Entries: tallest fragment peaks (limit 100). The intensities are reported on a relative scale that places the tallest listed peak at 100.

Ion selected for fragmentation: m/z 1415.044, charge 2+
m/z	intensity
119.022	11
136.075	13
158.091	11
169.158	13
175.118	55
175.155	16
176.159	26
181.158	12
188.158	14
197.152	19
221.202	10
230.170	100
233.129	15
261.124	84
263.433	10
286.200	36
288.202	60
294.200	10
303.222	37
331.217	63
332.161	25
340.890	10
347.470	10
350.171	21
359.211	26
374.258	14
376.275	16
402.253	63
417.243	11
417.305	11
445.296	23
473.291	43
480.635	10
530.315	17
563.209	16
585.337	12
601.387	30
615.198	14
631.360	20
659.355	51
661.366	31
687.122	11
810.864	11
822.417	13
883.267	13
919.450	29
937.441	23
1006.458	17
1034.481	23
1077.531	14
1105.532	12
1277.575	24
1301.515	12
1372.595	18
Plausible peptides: {"[TMT6plex]-TAAGEYDS[Phospho]VS[Phospho]ES[Phospho]EDEEMLEIR": "98%"}
PTMs: a TMT 6/10/11-plex tag on the N-terminus, phosphorylation on S8, phosphorylation on S10 and phosphorylation on S12
Monoisotopic mass: 2828.0629 Da
Share of listed intensity explained: 56%
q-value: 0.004
From protein: GTP-binding protein 4 (GTPBP4, Q9BZE4)
Residues whose order the peaks leave open: S8-E13, M17-L18
Peaks accounted for:
| m/z | ion |
|---|---|
| 175.118 | y1 |
| 288.202 | y2 |
| 417.243 | y3 |
| 661.366 | y5 |
| 919.450 | y7 |
| 1034.481 | y8 |
| 331.217 | b1 |
| 402.253 | b2 |
| 473.291 | b3 |
| 530.315 | b4 |
| 659.355 | b5 |
| 822.417 | b6 |
| 937.441 | b7 |
| 158.091 | y1-NH3 |
| 1006.458 | b8-H3PO4 |
| 1105.532 | b9-H3PO4 |
| 303.222 | a1 |
| 374.258 | a2 |
| 445.296 | a3 |
| 631.360 | a5 |
| 136.075 | imm Y |
| 230.170 | tag ion |

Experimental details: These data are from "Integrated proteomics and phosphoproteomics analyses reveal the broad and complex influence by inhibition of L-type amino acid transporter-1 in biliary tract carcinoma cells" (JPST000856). The sample originates from Homo sapiens. Sample details: strain: KKU-100; material: biliary tract cancer cells; extract: IMAC phosphopeptide enrichment. Proteins were proteolysed with trypsin. MS/MS acquired on Q Exactive.